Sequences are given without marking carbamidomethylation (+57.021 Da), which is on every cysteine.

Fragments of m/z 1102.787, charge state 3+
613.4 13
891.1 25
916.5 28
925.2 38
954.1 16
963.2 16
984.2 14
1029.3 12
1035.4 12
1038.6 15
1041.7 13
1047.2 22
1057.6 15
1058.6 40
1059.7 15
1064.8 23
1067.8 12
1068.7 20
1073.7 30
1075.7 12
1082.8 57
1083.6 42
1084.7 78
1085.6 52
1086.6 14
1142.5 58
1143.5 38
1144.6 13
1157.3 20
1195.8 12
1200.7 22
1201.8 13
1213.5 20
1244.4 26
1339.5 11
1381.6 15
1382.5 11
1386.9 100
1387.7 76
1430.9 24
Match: SDDESPSTSSGSSDADQRDPAAPEPEEQEER with an M+1 precursor (45%); alternatively SDDESPSTSSGSSDADQ(deam)RDPAAPEPEEQEER (35%)
From protein: Ubiquitin-conjugating enzyme E2 E3 (Ube2e3, P52483)
Location: 8-38
Taxon: Mus musculus
Measured neutral mass: 3305.339 Da (M+1 peak)
Marked peaks, taking the likeliest candidate: 891.1 = y15(2+) | 916.5 = y7 | 954.1 = b19-18(2+) or y27(3+) | 963.2 = b19(2+) | 984.2 = y17(2+) | 1035.4 = y29(3+) | 1041.7 = y18(2+) | 1047.2 = b21(2+) | 1073.7 = y30(3+) or b22-18(2+) | 1082.8 = b22(2+) | 1084.7 = y19(2+) | 1142.5 = y9 | 1143.5 = y9 M+1 | 1157.3 = y21(2+) | 1195.8 = b24(2+) | 1200.7 = y22(2+) | 1213.5 = y10 | 1244.4 = y23(2+) or b25(2+) | 1339.5 = b14 | 1381.6 = y12 | 1382.5 = y12 M+1 | 1386.9 = y26(2+)

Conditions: Material from Mus musculus was analysed. The sample: run type: fraction series; material: brain; extract: whole proteome, in-gel tryptic digest; fraction: 10. The proteins underwent trypsin digestion. Instrument: LTQ Orbitrap, CID. Fragment tolerance: 0.5 m/z.